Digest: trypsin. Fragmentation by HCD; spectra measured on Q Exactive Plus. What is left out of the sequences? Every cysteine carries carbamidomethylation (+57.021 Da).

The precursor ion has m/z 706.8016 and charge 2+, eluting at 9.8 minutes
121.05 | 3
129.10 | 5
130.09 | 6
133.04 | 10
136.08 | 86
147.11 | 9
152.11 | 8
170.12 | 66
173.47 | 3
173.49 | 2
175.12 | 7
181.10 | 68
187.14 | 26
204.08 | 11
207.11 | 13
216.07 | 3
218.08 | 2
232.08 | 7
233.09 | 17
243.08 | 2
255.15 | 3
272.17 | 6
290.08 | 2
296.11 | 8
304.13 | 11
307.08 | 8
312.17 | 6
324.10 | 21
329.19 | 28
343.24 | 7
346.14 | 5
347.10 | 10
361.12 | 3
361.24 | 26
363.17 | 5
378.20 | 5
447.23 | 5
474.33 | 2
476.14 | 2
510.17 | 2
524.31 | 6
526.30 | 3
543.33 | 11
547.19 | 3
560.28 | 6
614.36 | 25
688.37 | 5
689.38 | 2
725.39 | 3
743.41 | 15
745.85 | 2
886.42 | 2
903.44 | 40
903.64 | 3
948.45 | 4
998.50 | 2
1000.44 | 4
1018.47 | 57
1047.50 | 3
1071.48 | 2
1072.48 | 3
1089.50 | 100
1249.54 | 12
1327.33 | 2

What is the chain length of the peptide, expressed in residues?
Its length is 11 residues.

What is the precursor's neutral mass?
The m/z less the proton mass (1.00728), all multiplied by 2, is 1411.589 Da.

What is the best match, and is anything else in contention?
YCADCEAK(+86.04)GPR, probable, 90%

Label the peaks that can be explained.
175.12  y1
272.17  y2
329.19  y3
543.33  y4
614.36  y5
743.41  y6
903.44  y7
1018.47  y8
1089.50  y9
1249.54  y10
324.10  b2
510.17  b4
255.15  y2-17
312.17  y3-17
526.30  y4-17
725.39  y6-18
886.42  y7-17
1071.48  y9-18
1072.48  y9-17
296.11  a2
204.08  internal-CA-28
232.08  internal-CA
347.10  internal-CAD
361.12  internal-CEA
476.14  internal-ADCE
133.04  imm. C(cam)
136.08  imm. Y

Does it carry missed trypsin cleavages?
No missed sites.